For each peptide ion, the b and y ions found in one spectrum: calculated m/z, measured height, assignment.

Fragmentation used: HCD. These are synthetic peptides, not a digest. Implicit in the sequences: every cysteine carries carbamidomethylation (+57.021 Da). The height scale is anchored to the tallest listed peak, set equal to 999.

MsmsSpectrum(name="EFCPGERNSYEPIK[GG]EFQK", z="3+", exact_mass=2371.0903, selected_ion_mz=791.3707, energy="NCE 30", mzs=np.array([147.1128, 275.1714, 277.1183, 422.2398, 437.1489, 502.2822, 539.2245, 551.2824, 793.4203, 826.9232, 891.4445, 919.9552, 968.4816, 975.9362, 1003.5571, 1048.4969, 1077.4418, 1132.5997, 1240.5051, 1369.5477]), intensities=np.array([50, 50, 100, 110, 100, 320, 20, 130, 200, 40, 20, 60, 999, 10, 490, 230, 20, 60, 30, 70]), annotation=["y1", "y2", "b2", "y3", "b3", "y7++", "b9++", "y4", "y5", "y12++", "y13++", "y14++", "y15++", "b15++", "y7", "y16++", "b9", "y8", "b10", "b11"])

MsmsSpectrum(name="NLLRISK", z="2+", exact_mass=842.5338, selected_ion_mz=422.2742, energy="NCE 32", mzs=np.array([147.1128, 228.1343, 234.1448, 249.1634, 308.7107, 341.2183, 347.2289, 349.2214, 365.2527, 497.3195, 503.3300, 610.4035, 616.4141, 697.4355, 729.4981]), intensities=np.array([180, 140, 130, 10, 30, 40, 40, 10, 150, 130, 150, 60, 999, 90, 160]), annotation=["y1", "b2", "y2", "b4++", "y5++", "b3", "y3", "b6++", "y6++", "b4", "y4", "b5", "y5", "b6", "y6"])

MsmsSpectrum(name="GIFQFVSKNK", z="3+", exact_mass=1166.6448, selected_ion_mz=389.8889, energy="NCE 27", mzs=np.array([147.1128, 171.1128, 261.1557, 288.1792, 361.7134, 389.2507, 425.7427, 476.2827, 499.2769, 575.3511, 722.4196, 850.4781]), intensities=np.array([80, 240, 170, 10, 70, 250, 110, 350, 749, 290, 999, 60]), annotation=["y1", "b2", "y2", "y5++", "y6++", "y3", "y7++", "y4", "y8++", "y5", "y6", "y7"])